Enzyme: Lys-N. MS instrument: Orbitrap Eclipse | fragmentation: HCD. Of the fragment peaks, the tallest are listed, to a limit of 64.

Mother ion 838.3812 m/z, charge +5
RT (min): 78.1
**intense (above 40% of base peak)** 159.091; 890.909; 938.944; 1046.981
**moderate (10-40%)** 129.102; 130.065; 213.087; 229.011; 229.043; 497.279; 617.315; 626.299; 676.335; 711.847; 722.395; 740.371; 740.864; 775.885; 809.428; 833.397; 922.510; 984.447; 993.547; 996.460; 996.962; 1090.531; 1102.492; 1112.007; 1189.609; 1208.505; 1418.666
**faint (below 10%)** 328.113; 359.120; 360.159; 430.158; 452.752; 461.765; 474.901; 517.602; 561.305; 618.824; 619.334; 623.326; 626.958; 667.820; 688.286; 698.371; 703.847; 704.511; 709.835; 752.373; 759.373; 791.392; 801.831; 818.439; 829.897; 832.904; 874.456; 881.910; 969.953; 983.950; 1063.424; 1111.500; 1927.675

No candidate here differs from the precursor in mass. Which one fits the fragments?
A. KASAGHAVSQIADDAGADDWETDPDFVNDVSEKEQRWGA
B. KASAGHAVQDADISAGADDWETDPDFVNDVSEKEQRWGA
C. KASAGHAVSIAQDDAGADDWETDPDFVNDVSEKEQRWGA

The answer is C. In terms of matched b and y ions, the counts are 26 for A, 23 for B and 30 for C.

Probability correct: 99%
Annotated peaks: 938.944 y16++, 159.091 imm W, 890.909 b19++, 1046.981 y18++, 833.397 b18++, 626.299 y16+++, 996.962 y17++ isotope, 984.447 b20++ isotope, 1090.531 y9, 1112.007 y19++ isotope, 711.847 b15++, 996.460 y17++, 676.335 b14++, 722.395 b8, 922.510 b10, 1418.666 y12, 993.547 b11, 775.885 b17++, 1189.609 y10, 1102.492 y19-H2O++, 497.279 b11++, 617.315 y5, 740.371 b16++, 213.087 int. DP, 809.428 b9, 623.326 b7, 832.904 y14++, 1111.500 y19++, 709.835 y12++, 983.950 b20++, 430.158 int. AQDD, 561.305 b12++, 667.820 b14-NH3++, 452.752 b10-H2O++, 881.910 b19-H2O++, 874.456 y7, 759.373 y13++, 328.113 int. DPD, 461.765 b10++, 359.120 int. QDD, 618.824 b13++, 474.901 b15+++